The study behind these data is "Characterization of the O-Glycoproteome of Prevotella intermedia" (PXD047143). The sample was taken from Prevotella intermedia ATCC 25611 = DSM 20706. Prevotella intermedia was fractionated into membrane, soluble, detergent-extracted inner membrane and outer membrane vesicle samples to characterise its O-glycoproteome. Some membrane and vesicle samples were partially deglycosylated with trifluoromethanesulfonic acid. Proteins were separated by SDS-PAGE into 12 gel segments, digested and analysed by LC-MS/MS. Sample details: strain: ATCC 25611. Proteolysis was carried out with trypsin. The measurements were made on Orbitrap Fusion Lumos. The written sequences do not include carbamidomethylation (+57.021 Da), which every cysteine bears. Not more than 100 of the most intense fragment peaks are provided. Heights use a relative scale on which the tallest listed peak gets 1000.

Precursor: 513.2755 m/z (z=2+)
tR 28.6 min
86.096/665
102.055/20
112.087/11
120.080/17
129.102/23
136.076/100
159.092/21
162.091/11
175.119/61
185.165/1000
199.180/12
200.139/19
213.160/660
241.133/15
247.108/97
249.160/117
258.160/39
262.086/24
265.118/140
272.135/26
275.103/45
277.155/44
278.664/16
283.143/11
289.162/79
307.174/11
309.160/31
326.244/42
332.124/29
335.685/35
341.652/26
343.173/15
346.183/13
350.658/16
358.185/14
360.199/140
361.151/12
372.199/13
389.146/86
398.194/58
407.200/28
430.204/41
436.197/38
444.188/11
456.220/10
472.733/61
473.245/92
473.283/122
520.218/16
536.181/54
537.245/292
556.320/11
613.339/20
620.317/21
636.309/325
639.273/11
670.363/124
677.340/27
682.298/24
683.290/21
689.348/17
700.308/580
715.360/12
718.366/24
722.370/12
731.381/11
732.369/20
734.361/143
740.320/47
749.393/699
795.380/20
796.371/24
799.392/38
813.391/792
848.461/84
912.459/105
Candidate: IVIYTM[+15.9949]NR
Probability: 99%
Other possibilities: nothing close
Chemical formula: C45H76N12O13S; Calculated mass: 1024.5376 Da; Matched intensity: 81%; Bonds covered: 7 of 7; Order not shown by the fragments: none
Fragment annotation: 175.119: y1, 289.162: y2, 436.197: y3, 537.245: y4, 700.308: y5, 350.658: y5^2, 813.391: y6, 407.200: y6^2, 912.459: y7, 213.160: b2, 326.244: b3, 272.135: y2-NH3, 372.199: y3-CH4SO, 473.245: y4-CH4SO, 520.218: y4-NH3, 636.309: y5-CH4SO, 682.298: y5-H2O, 341.652: y5-H2O^2, 749.393: y6-CH4SO, 795.380: y6-H2O, 796.371: y6-NH3, 398.194: y6-H2O^2, 848.461: y7-CH4SO, 185.165: a2, 247.108: int(YT-H2O), 249.160: int(IY-CO), 262.086: int(M[+15.9949]N), 265.118: int(YT), 277.155: int(IY), 86.096: immonium L/I, 112.087: immonium R-NH3, 136.076: immonium Y
Probably mixed in: EYGGM[+15.9949]LANR (2+, m/z 513.74): 360.199: y3, 473.283: y4, 620.317: y5, 677.340: y6, 734.361: y7